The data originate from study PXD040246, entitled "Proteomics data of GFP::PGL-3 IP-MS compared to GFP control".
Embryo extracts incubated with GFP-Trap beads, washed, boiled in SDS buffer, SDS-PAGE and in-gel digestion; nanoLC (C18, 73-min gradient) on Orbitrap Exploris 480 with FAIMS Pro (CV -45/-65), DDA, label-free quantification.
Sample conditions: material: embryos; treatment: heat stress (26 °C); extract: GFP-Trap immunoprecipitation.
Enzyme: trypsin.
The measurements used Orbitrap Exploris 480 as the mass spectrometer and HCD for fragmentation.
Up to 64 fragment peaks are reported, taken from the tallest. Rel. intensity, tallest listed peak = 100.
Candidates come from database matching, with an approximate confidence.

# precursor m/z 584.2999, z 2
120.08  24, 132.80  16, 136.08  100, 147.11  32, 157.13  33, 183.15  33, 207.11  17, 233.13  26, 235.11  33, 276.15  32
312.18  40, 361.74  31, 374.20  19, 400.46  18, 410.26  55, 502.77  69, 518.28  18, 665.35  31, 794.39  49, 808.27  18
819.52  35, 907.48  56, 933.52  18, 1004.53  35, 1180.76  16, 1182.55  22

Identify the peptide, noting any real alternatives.
YPLEFLEEK [near certain, 99%]

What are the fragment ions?
147.11 [y1], 276.15 [y2], 518.28 [y4], 665.35 [y5], 794.39 [y6], 907.48 [y7], 1004.53 [y8], 502.77 [y8²⁺], 233.13 [a2], 120.08 [Imm-F], 136.08 [Imm-Y]

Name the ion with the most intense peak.
m/z 136.08, ion Imm-Y, the immonium ion of tyrosine.

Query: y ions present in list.
y1, y2, y4, y5, y6, y7 and y8.

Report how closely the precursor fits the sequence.
By calculation the m/z is 584.3002, which means an error of -0.6 ppm.